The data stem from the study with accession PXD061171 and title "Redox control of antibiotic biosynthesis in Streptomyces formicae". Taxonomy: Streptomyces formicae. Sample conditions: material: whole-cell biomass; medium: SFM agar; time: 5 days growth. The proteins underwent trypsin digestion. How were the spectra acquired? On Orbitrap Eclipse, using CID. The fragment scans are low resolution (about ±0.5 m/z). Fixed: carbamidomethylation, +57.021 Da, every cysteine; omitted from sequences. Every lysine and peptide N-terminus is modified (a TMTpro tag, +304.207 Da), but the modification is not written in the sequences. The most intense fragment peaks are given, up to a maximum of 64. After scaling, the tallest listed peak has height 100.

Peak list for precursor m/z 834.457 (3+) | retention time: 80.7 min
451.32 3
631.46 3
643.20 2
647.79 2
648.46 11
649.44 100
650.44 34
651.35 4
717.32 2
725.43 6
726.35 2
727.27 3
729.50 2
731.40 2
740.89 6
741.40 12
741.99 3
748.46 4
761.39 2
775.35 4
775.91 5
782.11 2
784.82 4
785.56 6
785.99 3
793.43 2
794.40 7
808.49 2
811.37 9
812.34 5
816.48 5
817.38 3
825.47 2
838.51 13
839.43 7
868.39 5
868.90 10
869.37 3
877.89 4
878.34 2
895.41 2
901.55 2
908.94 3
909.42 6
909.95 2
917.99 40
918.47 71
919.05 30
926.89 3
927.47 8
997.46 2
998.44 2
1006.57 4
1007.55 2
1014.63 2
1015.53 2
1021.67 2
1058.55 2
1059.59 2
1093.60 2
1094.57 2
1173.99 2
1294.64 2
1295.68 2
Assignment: AYGELPASSGGWSVSVPTK (prob. 99%)
Modifications: only the fixed ones
Chemical formula: C101[13C]14H179N23[15N]4O34
Cleavages seen: 8 of 18
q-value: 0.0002
Protein match: Peptidase S8/S53 domain-containing protein (KY5_5080, A0A291QEW0)
Residues: 829-847
Taxon: Streptomyces formicae
Neutral mass: 2500.349 Da
Residues the ladder does not order: A1-E4, P6-A7, S9-G11, S13-V16, P17-T18
Fragment matches: 451.32 is y1 | 631.46 is y3-H2O | 649.44 is y3 | 650.44 is y3+i | 725.43 is b4 | 726.35 is b4+i | 740.89 is b12²⁺ | 838.51 is b5 | 839.43 is b5+i | 868.90 is b15-H2O²⁺ or b15-NH3²⁺ | 917.99 is b16-H2O²⁺ | 1006.57 is b7 | 1007.55 is b7+i | 1093.60 is b8 | 1294.64 is b11 | 1295.68 is b11+i